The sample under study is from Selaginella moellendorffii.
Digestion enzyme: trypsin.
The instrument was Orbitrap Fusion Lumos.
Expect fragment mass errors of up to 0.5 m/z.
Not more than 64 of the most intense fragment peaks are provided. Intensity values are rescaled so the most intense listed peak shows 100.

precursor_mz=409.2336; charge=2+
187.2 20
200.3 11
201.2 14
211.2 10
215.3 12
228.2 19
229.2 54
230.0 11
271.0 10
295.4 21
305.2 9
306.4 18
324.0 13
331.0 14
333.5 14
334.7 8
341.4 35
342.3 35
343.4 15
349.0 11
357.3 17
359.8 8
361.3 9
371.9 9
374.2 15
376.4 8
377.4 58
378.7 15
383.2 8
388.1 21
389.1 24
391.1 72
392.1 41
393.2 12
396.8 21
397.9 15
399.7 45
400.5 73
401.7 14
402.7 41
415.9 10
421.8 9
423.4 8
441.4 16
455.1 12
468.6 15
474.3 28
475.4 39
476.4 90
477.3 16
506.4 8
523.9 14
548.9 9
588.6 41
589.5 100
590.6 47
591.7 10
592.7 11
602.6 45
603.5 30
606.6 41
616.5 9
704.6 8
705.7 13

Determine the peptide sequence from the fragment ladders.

Charge 2+ and m/z 409.2336 put the neutral mass of the precursor at 816.453 Da.

y series (read from the C-terminus; start 19.018, water plus a proton):
y2 306.4: +287.4 = a mass that would fit M + R, or T + W
y3 377.4: +71.0 = A
y4 476.4: +99.0 = V
y5 589.5: +113.1 = L/I
y6 704.6: +115.1 = D
Last y ion to MH+: 112.9 = L/I

b ladder (N-terminus first), start = proton (1.007):
b2 229.2: +228.2 = a mass that would fit D + L/I, or E + V, or M + P, or N + N
b3 342.3: +113.1 = L/I
b4 441.4: +99.1 = V
How far from the last b ion to MH+ minus water? 358.0 = a gap that this step does not resolve

Result: LDLVA[gap 287.4], incomplete where a mass is shown. Leu and Ile weigh the same, so both are written L.

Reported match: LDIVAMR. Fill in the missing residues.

MR accounts for the 287.4 gap (calc. 287.142).
Its calculated mass is 816.453 Da, and the precursor gives 816.453.

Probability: 98%
Fragment annotation: 201.2 (a2); 211.2 (b2-H2O); 229.2 (b2); 295.4 (y5++); 306.4 (y2); 342.3 (b3); 377.4 (y3); 400.5 (precursor-H2O++); 423.4 (b4-H2O); 441.4 (b4); 476.4 (y4); 477.3 (y4 13C); 589.5 (y5); 590.6 (y5 13C); 704.6 (y6)